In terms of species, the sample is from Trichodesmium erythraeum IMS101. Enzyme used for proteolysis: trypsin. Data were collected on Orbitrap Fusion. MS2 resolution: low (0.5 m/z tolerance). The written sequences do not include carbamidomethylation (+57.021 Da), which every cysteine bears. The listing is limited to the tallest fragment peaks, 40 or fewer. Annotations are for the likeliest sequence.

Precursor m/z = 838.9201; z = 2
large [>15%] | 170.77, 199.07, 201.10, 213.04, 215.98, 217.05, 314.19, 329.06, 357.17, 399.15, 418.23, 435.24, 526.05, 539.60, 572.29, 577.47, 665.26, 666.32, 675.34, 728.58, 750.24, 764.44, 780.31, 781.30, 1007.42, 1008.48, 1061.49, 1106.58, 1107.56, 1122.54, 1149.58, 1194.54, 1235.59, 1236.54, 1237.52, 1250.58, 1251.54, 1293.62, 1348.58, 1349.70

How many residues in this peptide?
The peptide has 15 residues.

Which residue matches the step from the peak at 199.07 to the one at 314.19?
The gap comes to 115.12. The residue that fits is aspartate (D), residue mass 115.03.

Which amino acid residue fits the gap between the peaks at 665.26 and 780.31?
The gap is 115.05, which matches aspartate (D), residue mass 115.03.

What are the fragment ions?
435.24: y(3) +PYR, 665.26: y(5) +MV, 780.31: y(6) +D, 1007.42: y(8) +NL, 1106.58: y(9) +V, 1250.58: y(11) +GS, 199.07: b(2) +TP, 314.19: b(3) +D, 418.23: y(3)-NH3, 399.15: a(4), 1008.48: y(8)+i, 1107.56: y(9)+i

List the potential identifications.
TPDLGSVNLDMVPYR (confidence 0.99)

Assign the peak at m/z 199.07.
m/z 199.07, ion b(2), the first 2 residues (TP), charge 1+.

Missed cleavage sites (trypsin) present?
The peptide contains none.